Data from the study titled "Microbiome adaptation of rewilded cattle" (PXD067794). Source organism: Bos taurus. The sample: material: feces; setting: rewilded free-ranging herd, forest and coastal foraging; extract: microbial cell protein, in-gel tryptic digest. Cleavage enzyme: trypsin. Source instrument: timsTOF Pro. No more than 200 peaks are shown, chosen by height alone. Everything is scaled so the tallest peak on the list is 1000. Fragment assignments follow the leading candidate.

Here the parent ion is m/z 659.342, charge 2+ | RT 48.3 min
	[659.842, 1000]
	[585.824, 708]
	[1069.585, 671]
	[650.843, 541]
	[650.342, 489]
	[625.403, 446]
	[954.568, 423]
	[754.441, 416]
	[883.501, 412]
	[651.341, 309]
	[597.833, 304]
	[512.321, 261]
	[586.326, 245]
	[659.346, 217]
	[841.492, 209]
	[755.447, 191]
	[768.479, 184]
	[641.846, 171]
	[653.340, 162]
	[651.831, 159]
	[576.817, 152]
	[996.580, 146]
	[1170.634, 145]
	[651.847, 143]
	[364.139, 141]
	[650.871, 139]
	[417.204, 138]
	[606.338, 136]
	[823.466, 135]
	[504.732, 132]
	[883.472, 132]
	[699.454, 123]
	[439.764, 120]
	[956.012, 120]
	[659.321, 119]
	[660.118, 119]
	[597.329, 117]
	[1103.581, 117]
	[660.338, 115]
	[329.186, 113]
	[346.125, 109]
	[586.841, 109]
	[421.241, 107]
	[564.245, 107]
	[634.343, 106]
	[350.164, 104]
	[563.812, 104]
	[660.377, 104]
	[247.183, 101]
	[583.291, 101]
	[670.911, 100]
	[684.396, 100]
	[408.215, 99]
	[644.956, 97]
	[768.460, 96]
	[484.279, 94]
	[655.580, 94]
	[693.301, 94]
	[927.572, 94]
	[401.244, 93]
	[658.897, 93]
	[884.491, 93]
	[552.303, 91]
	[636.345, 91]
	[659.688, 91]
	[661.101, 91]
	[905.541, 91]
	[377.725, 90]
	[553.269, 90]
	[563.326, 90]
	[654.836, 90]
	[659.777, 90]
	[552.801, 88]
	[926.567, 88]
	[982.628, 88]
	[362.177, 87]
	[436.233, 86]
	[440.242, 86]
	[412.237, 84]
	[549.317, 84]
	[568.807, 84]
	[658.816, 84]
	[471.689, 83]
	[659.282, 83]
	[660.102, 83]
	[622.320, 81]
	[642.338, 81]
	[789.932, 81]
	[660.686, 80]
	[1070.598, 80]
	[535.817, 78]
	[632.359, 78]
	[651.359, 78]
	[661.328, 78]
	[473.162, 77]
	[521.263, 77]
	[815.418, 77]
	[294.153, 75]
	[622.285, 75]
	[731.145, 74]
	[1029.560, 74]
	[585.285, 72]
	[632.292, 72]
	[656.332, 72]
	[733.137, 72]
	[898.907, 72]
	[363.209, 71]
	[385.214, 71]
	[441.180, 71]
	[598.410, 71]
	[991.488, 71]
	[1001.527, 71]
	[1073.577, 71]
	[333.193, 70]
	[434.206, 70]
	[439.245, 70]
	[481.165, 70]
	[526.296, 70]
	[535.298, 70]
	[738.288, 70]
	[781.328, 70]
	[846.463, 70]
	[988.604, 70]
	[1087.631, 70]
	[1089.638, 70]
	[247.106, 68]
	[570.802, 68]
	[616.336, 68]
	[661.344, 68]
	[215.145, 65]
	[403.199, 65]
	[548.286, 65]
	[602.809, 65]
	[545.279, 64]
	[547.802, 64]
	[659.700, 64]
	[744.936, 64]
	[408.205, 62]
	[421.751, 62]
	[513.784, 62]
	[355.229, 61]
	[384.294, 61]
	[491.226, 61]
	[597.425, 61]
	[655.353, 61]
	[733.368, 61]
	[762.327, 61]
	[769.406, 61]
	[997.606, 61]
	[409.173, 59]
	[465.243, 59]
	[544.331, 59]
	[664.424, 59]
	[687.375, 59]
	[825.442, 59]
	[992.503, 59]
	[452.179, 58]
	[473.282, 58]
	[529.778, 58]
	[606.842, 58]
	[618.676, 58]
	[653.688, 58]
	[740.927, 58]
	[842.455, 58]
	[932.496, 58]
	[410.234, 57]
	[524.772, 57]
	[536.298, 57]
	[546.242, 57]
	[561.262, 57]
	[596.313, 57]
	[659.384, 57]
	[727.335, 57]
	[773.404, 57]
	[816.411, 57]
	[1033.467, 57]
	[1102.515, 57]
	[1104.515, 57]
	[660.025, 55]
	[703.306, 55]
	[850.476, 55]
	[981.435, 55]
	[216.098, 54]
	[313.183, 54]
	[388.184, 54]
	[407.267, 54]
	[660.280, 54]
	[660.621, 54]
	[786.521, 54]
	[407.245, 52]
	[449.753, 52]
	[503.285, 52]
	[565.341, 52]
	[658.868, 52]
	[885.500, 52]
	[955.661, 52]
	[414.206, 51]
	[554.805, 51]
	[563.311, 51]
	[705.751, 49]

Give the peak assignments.
364.139 -> y3, 564.245 -> y5, 693.301 -> y6, 602.809 -> y10 2+, 512.321 -> b4, 625.403 -> b5, 754.441 -> b6, 377.725 -> b6 2+, 841.492 -> b7, 421.241 -> b7 2+, 954.568 -> b8, 1069.585 -> b9, 535.298 -> b9 2+, 1170.634 -> b10, 585.824 -> b10 2+, 346.125 -> y3-H2O, 546.242 -> y5-H2O, 823.466 -> b7-H2O, 412.237 -> b7-H2O 2+, 526.296 -> b9-H2O 2+, 576.817 -> b10-H2O 2+, 926.567 -> a8, 650.342 -> precursor-H2O 2+, 650.843 -> precursor-NH3 2+, 659.346 -> precursor 2+, 586.326 -> b10 2+ isotope, 651.341 -> precursor-NH3 2+ isotope, 651.847 -> precursor-NH3 2+ 2nd isotope, 755.447 -> b6 isotope, 927.572 -> a8 isotope, 1070.598 -> b9 isotope

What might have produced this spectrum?
IRELLESLDTE
Match probability: 0.90
Other possibilities: -

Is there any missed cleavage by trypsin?
1 found, after R2.